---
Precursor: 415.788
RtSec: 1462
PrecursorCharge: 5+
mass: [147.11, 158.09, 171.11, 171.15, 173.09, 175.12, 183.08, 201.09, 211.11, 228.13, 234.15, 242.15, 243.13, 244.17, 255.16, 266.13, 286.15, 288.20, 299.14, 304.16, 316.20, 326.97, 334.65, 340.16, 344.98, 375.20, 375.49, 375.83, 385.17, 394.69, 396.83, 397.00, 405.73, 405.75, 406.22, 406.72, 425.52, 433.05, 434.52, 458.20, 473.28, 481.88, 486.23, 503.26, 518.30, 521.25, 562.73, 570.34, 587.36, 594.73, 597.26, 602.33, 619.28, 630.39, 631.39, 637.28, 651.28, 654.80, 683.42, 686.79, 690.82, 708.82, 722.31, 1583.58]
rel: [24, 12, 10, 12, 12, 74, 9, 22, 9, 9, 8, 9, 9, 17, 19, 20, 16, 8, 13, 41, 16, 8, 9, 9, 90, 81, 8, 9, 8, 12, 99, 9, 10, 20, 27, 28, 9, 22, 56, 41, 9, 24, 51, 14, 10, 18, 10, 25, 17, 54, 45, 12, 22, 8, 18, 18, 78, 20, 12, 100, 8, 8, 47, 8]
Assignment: HQHM[+15.9949]HDRDDLAAEQAER
Assignment confidence: secure
Could also be: none in contention
Intensity explained: 56%
Bond coverage: 9 of 16
Protein match: FACT complex subunit spt16 (dre4, Q8IRG6)
Residues the ladder does not order: H1-Q2, H3-D9
Fragment matches: 158.09 -> y1-NH3, 173.09 -> int AE-CO, 175.12 -> y1, 183.08 -> int AE-H2O, 201.09 -> int AE, 243.13 -> y4-H2O++, 266.13 -> b2, 286.15 -> y2-H2O, 304.16 -> y2, 375.20 -> y3, 385.17 -> b3-H2O, 396.83 -> b9+++, 434.52 -> b10+++, 458.20 -> b11+++, 481.88 -> b12+++, 486.23 -> y4-NH3, 503.26 -> y4, 594.73 -> b9++, 651.28 -> b10++, 686.79 -> b11++, 722.31 -> b12++

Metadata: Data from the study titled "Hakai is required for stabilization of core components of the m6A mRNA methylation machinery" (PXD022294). The material is from Drosophila melanogaster. Enzyme used for proteolysis: trypsin. The mass spectrometer used was Q Exactive Plus, with HCD as the fragmentation method.